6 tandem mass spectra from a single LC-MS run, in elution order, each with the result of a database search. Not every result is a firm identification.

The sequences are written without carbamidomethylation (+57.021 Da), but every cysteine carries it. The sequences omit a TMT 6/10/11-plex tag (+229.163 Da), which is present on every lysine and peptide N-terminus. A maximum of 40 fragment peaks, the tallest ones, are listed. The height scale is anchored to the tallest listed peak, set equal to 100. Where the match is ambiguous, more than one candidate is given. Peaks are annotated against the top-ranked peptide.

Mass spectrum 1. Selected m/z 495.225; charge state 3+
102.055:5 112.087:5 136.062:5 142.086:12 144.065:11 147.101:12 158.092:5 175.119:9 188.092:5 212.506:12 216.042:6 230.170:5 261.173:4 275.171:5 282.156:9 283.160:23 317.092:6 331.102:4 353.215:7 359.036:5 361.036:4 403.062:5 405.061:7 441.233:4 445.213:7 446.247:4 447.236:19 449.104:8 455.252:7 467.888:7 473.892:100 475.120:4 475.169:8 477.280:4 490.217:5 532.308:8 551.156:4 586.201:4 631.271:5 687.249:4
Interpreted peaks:
* 175.119 = y1 +R
* 475.169 = y3 +GY(ph)
* 275.171 = b2²⁺ +YR
* 158.092 = y1-NH3
* 586.201 = y4-H2O
* 687.249 = y5-CH4SO
* 532.308 = b2-NH3
* 473.892 = parent-CH4SO³⁺
* 102.055 = E immonium
* 112.087 = R-NH3 immonium
* 216.042 = Y(ph) immonium
* 230.170 = tag ion
Leading candidate: YRPSM(ox)EGY(ph)R
Confidence: 90%

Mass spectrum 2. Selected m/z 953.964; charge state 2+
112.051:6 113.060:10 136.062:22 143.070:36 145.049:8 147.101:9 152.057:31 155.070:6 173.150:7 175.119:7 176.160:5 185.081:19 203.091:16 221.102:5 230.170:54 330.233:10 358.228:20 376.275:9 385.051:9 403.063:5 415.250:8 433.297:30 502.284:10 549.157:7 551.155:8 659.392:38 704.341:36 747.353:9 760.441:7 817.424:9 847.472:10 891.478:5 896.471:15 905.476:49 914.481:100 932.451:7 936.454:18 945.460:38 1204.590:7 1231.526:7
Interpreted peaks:
* 376.275 = y1 +K
* 433.297 = y2 +G
* 659.392 = y4 +PE
* 760.441 = y5 +T
* 847.472 = y6 +S
* 358.228 = b1 +Q
* 415.250 = b2 +G
* 502.284 = b3 +S
* 704.341 = b5 +SD
* 817.424 = b6 +I
* 330.233 = a1
* 230.170 = tag ion
Leading candidate: QGSSDIY(ph)STPEGK
Confidence: 99%

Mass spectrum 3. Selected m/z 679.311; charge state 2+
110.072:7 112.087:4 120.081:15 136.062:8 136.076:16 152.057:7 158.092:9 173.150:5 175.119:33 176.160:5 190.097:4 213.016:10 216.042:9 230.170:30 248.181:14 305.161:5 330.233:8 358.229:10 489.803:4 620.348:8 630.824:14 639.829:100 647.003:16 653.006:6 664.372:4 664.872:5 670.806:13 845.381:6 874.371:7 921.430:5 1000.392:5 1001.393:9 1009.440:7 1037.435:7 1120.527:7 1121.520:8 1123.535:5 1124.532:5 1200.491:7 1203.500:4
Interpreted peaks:
* 175.119 = y1 +R
* 1000.392 = y8
* 358.229 = b1 +Q
* 158.092 = y1-NH3
* 305.161 = y2-NH3
* 330.233 = a1
* 670.806 = parent-NH3²⁺
* 112.087 = R-NH3 immonium
* 120.081 = F immonium
* 136.076 = Y immonium
* 216.042 = Y(ph) immonium
* 230.170 = tag ion
Leading candidate: QGTY(ph)GGYFR
Confidence: 70%
Other contenders: QGTYGGY(ph)FR, 20%
The doubt is over which residue is modified.

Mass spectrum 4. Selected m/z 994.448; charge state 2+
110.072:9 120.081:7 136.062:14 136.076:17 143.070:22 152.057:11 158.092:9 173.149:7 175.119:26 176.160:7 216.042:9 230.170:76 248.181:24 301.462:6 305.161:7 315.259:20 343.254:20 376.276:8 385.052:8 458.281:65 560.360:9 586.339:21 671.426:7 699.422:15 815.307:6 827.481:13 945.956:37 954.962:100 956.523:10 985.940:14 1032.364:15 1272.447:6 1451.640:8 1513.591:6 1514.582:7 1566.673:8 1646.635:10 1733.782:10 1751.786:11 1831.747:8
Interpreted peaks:
* 175.119 = y1 +R
* 815.307 = y5
* 1032.364 = y7 +GC
* 343.254 = b1 +I
* 458.281 = b2 +D
* 586.339 = b3 +Q
* 699.422 = b4 +L
* 827.481 = b5 +Q
* 956.523 = b6 +E
* 158.092 = y1-NH3
* 305.161 = y2-NH3
* 1272.447 = y9-NH3
* 1513.591 = y11-NH3
* 315.259 = a1
* 671.426 = a4
* 120.081 = F immonium
* 136.076 = Y immonium
* 216.042 = Y(ph) immonium
* 230.170 = tag ion
* 1514.582 = y11-NH3 iso1
Leading candidate: IDQLQEGCSY(ph)YFR
Confidence: 60%
Other contenders: IDQLQEGCSYY(ph)FR, 40%
The doubt is over which residue is modified.

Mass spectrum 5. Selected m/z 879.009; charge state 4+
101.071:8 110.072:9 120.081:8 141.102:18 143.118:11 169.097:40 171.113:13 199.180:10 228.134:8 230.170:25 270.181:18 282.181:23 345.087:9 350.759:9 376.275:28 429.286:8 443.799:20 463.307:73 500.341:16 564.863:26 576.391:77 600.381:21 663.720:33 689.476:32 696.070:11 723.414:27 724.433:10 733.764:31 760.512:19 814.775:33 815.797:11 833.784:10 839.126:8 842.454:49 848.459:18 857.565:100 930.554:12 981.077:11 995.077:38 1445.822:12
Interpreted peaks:
* 376.275 = y1 +K
* 463.307 = y2 +S
* 576.391 = y3 +I
* 689.476 = y4 +I
* 760.512 = y5 +A
* 857.565 = y6 +P
* 429.286 = y6²⁺
* 350.759 = b2²⁺ +KL
* 443.799 = b3²⁺ +W
* 500.341 = b4²⁺ +L
* 564.863 = b5²⁺ +E
* 600.381 = b6²⁺ +A
* 1445.822 = b8 +MD
* 723.414 = b8²⁺
* 930.554 = b10²⁺ +GK
* 995.077 = b11²⁺ +E
* 663.720 = b11³⁺
* 696.070 = b12³⁺ +P
* 733.764 = b13³⁺ +I
* 814.775 = b14³⁺ +Y(ph)
* 848.459 = b15³⁺ +T
* 141.102 = int(PA-CO)
* 169.097 = int(PA)
* 282.181 = int(LPA)
* 345.087 = int(Y(ph)T)
* 230.170 = tag ion
Leading candidate: KLWLEAMDGKEPIY(ph)TLPAIISK
Confidence: 95%

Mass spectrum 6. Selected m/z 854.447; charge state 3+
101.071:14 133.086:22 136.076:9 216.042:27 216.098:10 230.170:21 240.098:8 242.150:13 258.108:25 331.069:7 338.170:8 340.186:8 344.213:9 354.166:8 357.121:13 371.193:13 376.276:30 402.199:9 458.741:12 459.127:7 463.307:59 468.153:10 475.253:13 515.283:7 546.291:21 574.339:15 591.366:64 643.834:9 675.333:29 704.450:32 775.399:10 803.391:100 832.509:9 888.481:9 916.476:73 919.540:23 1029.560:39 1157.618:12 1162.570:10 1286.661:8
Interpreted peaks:
* 376.276 = y1 +K
* 463.307 = y2 +S
* 591.366 = y3 +Q
* 704.450 = y4 +I
* 832.509 = y5 +Q
* 919.540 = y6 +S
* 1162.570 = y7 +Y(ph)
* 344.213 = b1 +N
* 475.253 = b2 +M
* 546.291 = b3 +A
* 675.333 = b4 +E
* 803.391 = b5 +Q
* 916.476 = b6 +I
* 1029.560 = b7 +I
* 1157.618 = b8 +Q
* 1286.661 = b9 +E
* 574.339 = y3-NH3
* 775.399 = a5
* 888.481 = a6
* 216.098 = int(SQ)
* 240.098 = int(EQ-H2O)
* 242.150 = int(QI)
* 258.108 = int(EQ)
* 331.069 = int(Y(ph)S)
* 357.121 = int(IY(ph))
* 371.193 = int(EQI)
* 459.127 = int(Y(ph)SQ)
* 101.071 = Q immonium
* 136.076 = Y immonium
* 216.042 = Y(ph) immonium
* 230.170 = tag ion
Leading candidate: NMAEQIIQEIY(ph)SQIQSK
Confidence: 90%

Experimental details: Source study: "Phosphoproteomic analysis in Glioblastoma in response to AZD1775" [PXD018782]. Origin (species): Homo sapiens. The study characterises how the WEE1 inhibitor AZD1775 changes tyrosine and motif-specific serine/threonine phosphorylation in glioblastoma patient-derived xenograft lines. Tumour tissue samples were TMT-labelled and multiplexed, then phosphopeptides were enriched and measured by LC-MS/MS, so each run holds several treatment conditions. Conditions of this sample: strain: patient-derived xenograft line GBM84; material: glioblastoma xenograft tumour tissue; health: glioblastoma; method: TMT10plex labelling. Enzyme used for proteolysis: trypsin. Fragmentation was carried out by HCD.